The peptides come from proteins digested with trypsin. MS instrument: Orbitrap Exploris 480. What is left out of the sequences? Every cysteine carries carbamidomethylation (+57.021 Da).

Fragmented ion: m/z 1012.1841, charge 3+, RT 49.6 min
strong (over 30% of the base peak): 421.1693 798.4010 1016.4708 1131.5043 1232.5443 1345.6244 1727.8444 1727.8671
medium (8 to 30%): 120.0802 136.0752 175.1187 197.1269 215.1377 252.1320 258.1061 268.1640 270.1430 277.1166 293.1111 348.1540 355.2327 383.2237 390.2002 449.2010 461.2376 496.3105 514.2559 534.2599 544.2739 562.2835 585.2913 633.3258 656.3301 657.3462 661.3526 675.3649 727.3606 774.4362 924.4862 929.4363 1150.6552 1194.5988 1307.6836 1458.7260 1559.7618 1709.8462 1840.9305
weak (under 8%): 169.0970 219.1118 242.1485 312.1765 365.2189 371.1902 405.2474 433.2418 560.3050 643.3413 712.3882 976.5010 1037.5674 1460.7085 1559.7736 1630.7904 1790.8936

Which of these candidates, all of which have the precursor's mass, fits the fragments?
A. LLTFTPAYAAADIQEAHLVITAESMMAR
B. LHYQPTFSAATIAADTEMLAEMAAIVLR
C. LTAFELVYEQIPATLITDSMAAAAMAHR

Answer: C, LTAFELVYEQIPATLITDSMAAAAMAHR. Match counts for b and y ions: 1 for A, 1 for B and 24 for C.

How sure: 99%
Assignments:
imm(F): 120.0802
imm(Y): 136.0752
int. PA: 169.0970
y1: 175.1187
b2-18: 197.1269
b2: 215.1377
int. AF: 219.1118
int. QI: 242.1485
int. PAT-18: 252.1320
int. EQ: 258.1061
b3-18: 268.1640
int. PAT: 270.1430
int. FE: 277.1166
int. YE: 293.1111
y2: 312.1765
int. AFE: 348.1540
int. EQI: 371.1902
int. FEL: 390.2002
a4: 405.2474
int. YEQ: 421.1693
b4: 433.2418
int. TAFE: 449.2010
int. AFEL: 461.2376
int. PATLI: 496.3105
y4: 514.2559
b5-18: 544.2739
b5: 562.2835
y5: 585.2913
y6: 656.3301
b6: 675.3649
y7: 727.3606
b7: 774.4362
y8: 798.4010
y9: 929.4363
y10: 1016.4708
y11: 1131.5043
b10: 1194.5988
y12: 1232.5443
b11: 1307.6836
y13: 1345.6244
y14: 1458.7260
y15: 1559.7618
b14-17: 1559.7736
y16: 1630.7904
y17-18: 1709.8462
y17: 1727.8671
y18: 1840.9305